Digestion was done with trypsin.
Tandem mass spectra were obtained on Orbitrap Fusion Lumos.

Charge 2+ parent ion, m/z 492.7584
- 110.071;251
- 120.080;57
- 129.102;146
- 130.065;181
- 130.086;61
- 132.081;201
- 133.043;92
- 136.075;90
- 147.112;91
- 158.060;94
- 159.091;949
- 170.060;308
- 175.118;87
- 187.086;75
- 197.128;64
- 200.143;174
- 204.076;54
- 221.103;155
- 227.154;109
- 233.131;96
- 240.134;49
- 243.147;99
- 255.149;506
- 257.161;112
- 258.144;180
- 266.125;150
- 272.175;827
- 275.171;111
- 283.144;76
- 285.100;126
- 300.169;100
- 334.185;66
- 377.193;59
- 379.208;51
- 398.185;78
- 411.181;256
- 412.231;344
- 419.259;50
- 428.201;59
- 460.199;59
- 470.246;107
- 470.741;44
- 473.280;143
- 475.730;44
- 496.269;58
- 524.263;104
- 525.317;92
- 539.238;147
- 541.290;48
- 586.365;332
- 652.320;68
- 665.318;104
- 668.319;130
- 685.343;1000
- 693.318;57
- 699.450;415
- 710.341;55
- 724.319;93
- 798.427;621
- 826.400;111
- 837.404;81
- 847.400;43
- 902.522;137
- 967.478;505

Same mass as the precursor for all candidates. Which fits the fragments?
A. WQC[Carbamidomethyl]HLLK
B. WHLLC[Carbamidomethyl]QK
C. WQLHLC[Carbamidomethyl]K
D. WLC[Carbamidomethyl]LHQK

D, namely WLC[Carbamidomethyl]LHQK. Matched fragment ions of the b and y series: 2 for A, 4 for B, 3 for C and 9 for D.

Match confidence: near certain
Annotated peaks: [(110.071, "immonium H"), (129.102, "y1-H2O"), (130.086, "y1-NH3"), (133.043, "immonium C(cam)"), (147.112, "y1"), (159.091, "immonium W"), (257.161, "y2-H2O"), (258.144, "y2-NH3"), (266.125, "internal-HQ"), (272.175, "a2"), (275.171, "y2"), (300.169, "b2"), (379.208, "internal-LHQ"), (411.181, "internal-C[Carbamidomethyl]LH"), (412.231, "y3"), (460.199, "b3"), (524.263, "internal-LC[Carbamidomethyl]LH"), (525.317, "y4"), (539.238, "internal-C[Carbamidomethyl]LHQ"), (668.319, "y5-NH3"), (685.343, "y5"), (710.341, "b5"), (798.427, "y6")]